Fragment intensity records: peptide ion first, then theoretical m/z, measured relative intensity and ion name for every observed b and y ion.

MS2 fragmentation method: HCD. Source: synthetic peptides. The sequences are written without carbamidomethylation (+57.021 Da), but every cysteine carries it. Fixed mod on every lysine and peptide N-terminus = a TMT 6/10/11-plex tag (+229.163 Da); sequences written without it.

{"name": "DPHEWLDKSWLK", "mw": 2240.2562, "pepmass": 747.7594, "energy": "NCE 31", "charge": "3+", "peak_mz": [345.197, 354.679, 376.276, 442.250, 447.719, 489.360, 560.368, 561.775, 579.309, 617.882, 674.424, 675.439, 708.351, 740.403, 762.471, 767.463, 783.919, 831.985, 876.959, 894.431, 900.514, 933.501, 949.040, 1122.542, 1234.756, 1347.840, 1533.919], "abundance": [86, 2, 24, 2, 2, 13, 77, 2, 6, 8, 7, 11, 14, 10, 11, 25, 8, 14, 8, 4, 7, 12, 100, 30, 4, 1, 2], "annotation": ["b1", "b4^2+", "y1", "b2", "b5^2+", "y2", "y5^2+", "b7^2+", "b3", "y6^2+", "y7^2+", "y3", "b4", "b8^2+", "y4", "y8^2+", "b9^2+", "y9^2+", "b10^2+", "b5", "y10^2+", "b11^2+", "y11^2+", "b7", "y6", "y7", "y8"]}

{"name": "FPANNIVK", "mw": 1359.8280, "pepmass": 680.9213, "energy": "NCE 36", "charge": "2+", "peak_mz": [376.276, 377.239, 475.344, 492.806, 545.328, 588.428, 659.371, 702.471, 773.414, 816.514, 886.498, 887.551, 984.604, 985.567], "abundance": [36, 54, 25, 8, 4, 6, 6, 10, 16, 8, 16, 9, 100, 16], "annotation": ["y1", "b1", "y2", "y7^2+", "b3", "y3", "b4", "y4", "b5", "y5", "b6", "y6", "y7", "b7"]}

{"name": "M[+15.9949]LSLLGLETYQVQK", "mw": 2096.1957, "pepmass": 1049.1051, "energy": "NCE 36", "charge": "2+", "peak_mz": [376.276, 377.206, 490.290, 504.334, 577.322, 603.403, 690.406, 731.461, 803.490, 860.511, 894.525, 973.595, 995.572, 1102.638, 1124.615, 1203.686, 1237.699, 1294.720, 1407.804, 1494.807, 1520.889, 1607.921, 1721.005], "abundance": [89, 41, 17, 100, 31, 63, 34, 44, 28, 16, 34, 12, 55, 10, 41, 5, 18, 87, 34, 2, 15, 17, 8], "annotation": ["y1", "b1", "b2", "y2", "b3", "y3", "b4", "y4", "b5", "b6", "y5", "b7", "y6", "b8", "y7", "b9", "y8", "y9", "y10", "b11", "y11", "y12", "y13"]}

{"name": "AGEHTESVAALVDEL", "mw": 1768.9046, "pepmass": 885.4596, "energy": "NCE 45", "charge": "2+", "peak_mz": [132.102, 301.207, 358.229, 471.230, 487.271, 520.764, 556.283, 624.330, 725.378, 854.421, 941.453, 1040.521, 1111.558], "abundance": [6, 8, 8, 100, 78, 8, 12, 41, 8, 12, 10, 4, 4], "annotation": ["y1", "b1", "b2", "b7^2+", "b3", "b8^2+", "b9^2+", "b4", "b5", "b6", "b7", "b8", "b9"]}

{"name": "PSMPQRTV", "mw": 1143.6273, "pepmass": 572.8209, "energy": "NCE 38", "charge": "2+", "peak_mz": [118.086, 219.134, 366.197, 375.235, 414.255, 463.758, 514.281, 545.295, 600.346, 642.348, 731.387, 770.407, 818.419], "abundance": [6, 15, 4, 4, 28, 49, 14, 100, 31, 2, 7, 20, 11], "annotation": ["y1", "y2", "y6^2+", "y3", "b2", "b6^2+", "b7^2+", "b3", "y5", "b4", "y6", "b5", "y7"]}

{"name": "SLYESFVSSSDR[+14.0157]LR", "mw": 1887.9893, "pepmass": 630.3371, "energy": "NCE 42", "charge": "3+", "peak_mz": [175.119, 229.664, 288.203, 317.202, 330.693, 374.209, 417.725, 430.286, 458.320, 467.259, 540.793, 584.309, 593.350, 648.831, 722.392, 747.411, 786.904, 801.404, 809.424, 834.443, 857.946, 956.493, 1055.561, 1431.684], "abundance": [85, 83, 20, 57, 5, 6, 10, 100, 21, 7, 5, 14, 80, 2, 91, 4, 3, 4, 80, 8, 6, 19, 3, 2], "annotation": ["y1", "y3^2+", "y2", "b1", "y5^2+", "y6^2+", "y7^2+", "b2", "y3", "y8^2+", "y9^2+", "y10^2+", "b3", "y11^2+", "b4", "y6", "y13^2+", "b12^2+", "b5", "y7", "b13^2+", "b6", "b7", "b11"]}

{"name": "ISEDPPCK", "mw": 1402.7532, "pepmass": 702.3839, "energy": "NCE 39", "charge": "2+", "peak_mz": [343.254, 365.710, 376.276, 430.286, 536.306, 559.329, 633.359, 674.356, 730.412, 771.409, 845.439, 1061.513], "abundance": [22, 4, 13, 9, 9, 10, 27, 79, 100, 2, 1, 2], "annotation": ["b1", "y4^2+", "y1", "b2", "y2", "b3", "y3", "b4", "y4", "b5", "y5", "y7"]}

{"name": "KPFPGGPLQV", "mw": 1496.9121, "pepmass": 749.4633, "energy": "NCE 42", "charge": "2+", "peak_mz": [118.086, 246.145, 456.282, 493.315, 513.303, 521.826, 570.352, 587.428, 626.895, 667.377, 684.481, 690.924, 831.549, 911.499, 985.624, 1042.645, 1252.782], "abundance": [3, 7, 2, 35, 1, 100, 10, 67, 9, 10, 5, 3, 15, 2, 5, 14, 1], "annotation": ["y1", "y2", "y4", "b5^2+", "y5", "b6^2+", "b7^2+", "b1", "b8^2+", "y7", "b2", "b9^2+", "b3", "y9", "b5", "b6", "b8"]}

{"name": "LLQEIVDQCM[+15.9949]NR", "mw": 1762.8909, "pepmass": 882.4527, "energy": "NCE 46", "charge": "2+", "peak_mz": [175.119, 289.162, 343.254, 456.338, 584.397, 713.440, 724.286, 826.524, 925.592, 1040.619, 1168.677], "abundance": [41, 20, 100, 51, 46, 85, 1, 25, 6, 13, 2], "annotation": ["y1", "y2", "b1", "b2", "b3", "b4", "y5", "b5", "b6", "b7", "b8"]}

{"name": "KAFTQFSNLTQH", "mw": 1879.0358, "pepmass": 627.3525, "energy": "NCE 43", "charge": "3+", "peak_mz": [156.077, 284.135, 294.218, 329.736, 385.183, 403.270, 453.794, 517.824, 587.428, 591.358, 634.874, 658.465, 691.895, 748.437, 805.534, 906.581, 1034.640, 1181.708, 1382.783], "abundance": [100, 1, 6, 10, 2, 20, 26, 68, 12, 27, 23, 6, 23, 1, 6, 5, 5, 1, 1], "annotation": ["y1", "y2", "b1^2+", "b2^2+", "y3", "b3^2+", "b4^2+", "b5^2+", "b1", "b6^2+", "b7^2+", "b2", "b8^2+", "b9^2+", "b3", "b4", "b5", "b6", "b8"]}